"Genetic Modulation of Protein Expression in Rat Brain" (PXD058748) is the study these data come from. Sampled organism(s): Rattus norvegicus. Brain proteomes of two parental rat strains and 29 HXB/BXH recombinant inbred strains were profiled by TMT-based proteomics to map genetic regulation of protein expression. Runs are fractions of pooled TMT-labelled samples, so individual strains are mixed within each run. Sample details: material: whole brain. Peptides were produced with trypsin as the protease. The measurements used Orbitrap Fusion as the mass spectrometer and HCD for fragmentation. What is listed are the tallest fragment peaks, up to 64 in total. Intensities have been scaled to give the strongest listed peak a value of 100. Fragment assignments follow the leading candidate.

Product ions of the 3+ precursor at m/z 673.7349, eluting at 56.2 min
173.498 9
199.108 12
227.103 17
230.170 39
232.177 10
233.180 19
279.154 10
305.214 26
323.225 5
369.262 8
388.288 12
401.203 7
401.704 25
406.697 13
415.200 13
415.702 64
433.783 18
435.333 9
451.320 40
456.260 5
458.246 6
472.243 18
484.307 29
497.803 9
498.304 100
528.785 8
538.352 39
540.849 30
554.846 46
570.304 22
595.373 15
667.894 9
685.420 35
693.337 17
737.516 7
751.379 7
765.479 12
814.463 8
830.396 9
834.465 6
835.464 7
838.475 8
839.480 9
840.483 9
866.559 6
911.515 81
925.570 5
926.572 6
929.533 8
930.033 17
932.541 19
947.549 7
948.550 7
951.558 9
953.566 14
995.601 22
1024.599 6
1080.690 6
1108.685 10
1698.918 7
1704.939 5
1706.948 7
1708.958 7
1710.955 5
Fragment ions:
- 199.108: internal PE-CO
- 227.103: internal PE
- 305.214: cleaved tag
- 369.262: b1^2+
- 433.783: b2^2+
- 451.320: y1
- 456.260: y5^2+
- 498.304: b3^2+
- 538.352: y2
- 554.846: b4^2+
- 667.894: b6^2+
- 685.420: y3
- 737.516: b1
- 814.463: y4
- 866.559: b2
- 911.515: y5
- 995.601: b3
- 1024.599: y6
- 1080.690: a4
- 1108.685: b4
Proposed peptides:
1. [+304.2071]-K[+304.2071]EEIPEFSK[+304.2071]: 99%
Formula: C74[13C]21H154N14[15N]6O26 | Precursor error: -2.0 ppm | Intensity explained: 46% | Bonds covered: 8 of 8 | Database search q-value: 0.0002 | Protein match: NADPH--cytochrome P450 reductase (Por, P00388) | Observed mass: 2018.183 Da
Likely interfering peptide: [+304.2071]-EDGSHILTVGIGSK[+304.2071], 3+, precursor 674.39. Ions: y3 595.373, b4 693.337, y5 765.479, b5 830.396